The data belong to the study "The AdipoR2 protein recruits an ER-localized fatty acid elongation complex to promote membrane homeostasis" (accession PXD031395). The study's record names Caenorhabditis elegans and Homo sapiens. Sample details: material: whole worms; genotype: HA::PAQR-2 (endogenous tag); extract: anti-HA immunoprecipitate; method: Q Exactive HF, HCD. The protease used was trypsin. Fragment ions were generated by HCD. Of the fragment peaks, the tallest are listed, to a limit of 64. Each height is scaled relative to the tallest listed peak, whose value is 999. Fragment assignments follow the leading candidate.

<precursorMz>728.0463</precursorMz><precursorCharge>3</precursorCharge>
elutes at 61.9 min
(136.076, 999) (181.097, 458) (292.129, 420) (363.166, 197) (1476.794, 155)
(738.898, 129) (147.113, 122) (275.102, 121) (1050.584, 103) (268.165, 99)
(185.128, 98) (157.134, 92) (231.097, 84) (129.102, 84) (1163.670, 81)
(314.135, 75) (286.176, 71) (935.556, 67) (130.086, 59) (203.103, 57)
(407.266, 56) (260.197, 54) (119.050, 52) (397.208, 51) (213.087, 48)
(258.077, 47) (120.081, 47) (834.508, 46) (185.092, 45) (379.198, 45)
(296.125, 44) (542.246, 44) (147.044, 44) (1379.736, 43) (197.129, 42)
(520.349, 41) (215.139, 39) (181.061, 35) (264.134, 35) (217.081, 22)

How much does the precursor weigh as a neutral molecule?
2181.117 Da, which is the difference m/z − 1.00728 multiplied by 3.

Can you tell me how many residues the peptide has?
Residues: 19.

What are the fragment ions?
147.113: y1 +K | 260.197: y2 +I | 407.266: y3 +F | 520.349: y4 +L | 834.508: y7 +GKE | 935.556: y8 +T | 1050.584: y9 +D | 1163.670: y10 +L | 1379.736: y12 +SE | 1476.794: y13 +P | 738.898: y13(2+) | 292.129: b2 +YQ | 363.166: b3 +A | 129.102: y1-18 | 130.086: y1-17 | 275.102: b2-17 | 264.134: a2 | 157.134: internal AL-28 | 185.092: internal PS | 185.128: internal AL | 197.129: internal LT-18 | 203.103: internal TE-28 | 213.087: internal TE-18 | 215.139: internal LT | 217.081: internal SE | 231.097: internal TE | 268.165: internal ALT-18 | 286.176: internal ALT | 296.125: internal EPS-18 | 314.135: internal EPS | 542.246: internal PSELD | 120.081: imm(F) | 136.076: imm(Y)

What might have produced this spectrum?
* YQALTEPSELDTGKELFIK (prob. 99%)

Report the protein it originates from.
Heat shock protein 90 (hsp-90, Q18688, Caenorhabditis elegans), residues 49 to 67.